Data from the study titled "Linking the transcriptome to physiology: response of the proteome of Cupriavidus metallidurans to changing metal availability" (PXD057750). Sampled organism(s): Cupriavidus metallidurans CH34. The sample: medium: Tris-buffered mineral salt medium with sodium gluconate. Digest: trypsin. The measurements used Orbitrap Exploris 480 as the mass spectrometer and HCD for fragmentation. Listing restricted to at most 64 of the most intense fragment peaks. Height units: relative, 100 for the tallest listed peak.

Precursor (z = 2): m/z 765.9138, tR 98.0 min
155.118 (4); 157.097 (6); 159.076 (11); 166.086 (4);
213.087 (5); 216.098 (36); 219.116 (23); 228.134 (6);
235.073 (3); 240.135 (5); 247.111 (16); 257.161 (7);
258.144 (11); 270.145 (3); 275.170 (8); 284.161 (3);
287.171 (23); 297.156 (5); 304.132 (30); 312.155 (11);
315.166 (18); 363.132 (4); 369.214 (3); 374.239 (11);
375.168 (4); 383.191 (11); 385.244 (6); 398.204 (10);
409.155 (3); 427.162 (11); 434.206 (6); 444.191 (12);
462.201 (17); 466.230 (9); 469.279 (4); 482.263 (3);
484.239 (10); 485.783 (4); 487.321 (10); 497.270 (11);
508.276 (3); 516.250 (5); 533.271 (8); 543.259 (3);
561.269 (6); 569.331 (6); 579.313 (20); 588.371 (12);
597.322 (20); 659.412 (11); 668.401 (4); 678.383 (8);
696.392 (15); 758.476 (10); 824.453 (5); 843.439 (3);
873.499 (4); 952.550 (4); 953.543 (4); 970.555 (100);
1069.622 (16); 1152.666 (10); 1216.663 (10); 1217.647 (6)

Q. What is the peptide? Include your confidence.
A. SAGVM[+15.9949]VPDVATLVQK
Confidence in the match: 0.99

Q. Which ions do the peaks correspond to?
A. y9+ (970.555), b3+ (216.098), internal GVM[+15.9949] (304.132), internal VM[+15.9949]-CO (219.116), a4+ (287.171), internal PDVATL (597.322), b4+ (315.166), b5+ (462.201), y10+ (1069.622), internal VM[+15.9949] (247.111), y5+ (588.371), b5-H2O+ (444.191), internal VPD (312.155), y2-NH3+ (258.144), y6+ (659.412), b6-CH4SO+ (497.270), y3+ (374.239), internal PDVA (383.191), b2+ (159.076), y7+ (758.476), internal PDVAT (484.239), y11-CH4SO+ (1152.666), y4+ (487.321), y11+ (1216.663), b5-CH4SO+ (398.204), y2+ (275.170), a6+ (533.271), y2-H2O+ (257.161), internal VQ (228.134), b6+ (561.269), internal VATL (385.244), internal GV (157.097), a5+ (434.206), internal PD (213.087), b4-H2O+ (297.156), y8+ (873.499), internal AGVM[+15.9949] (375.168), y9++ (485.783), y9-H2O+ (952.550), b6-H2O+ (543.259)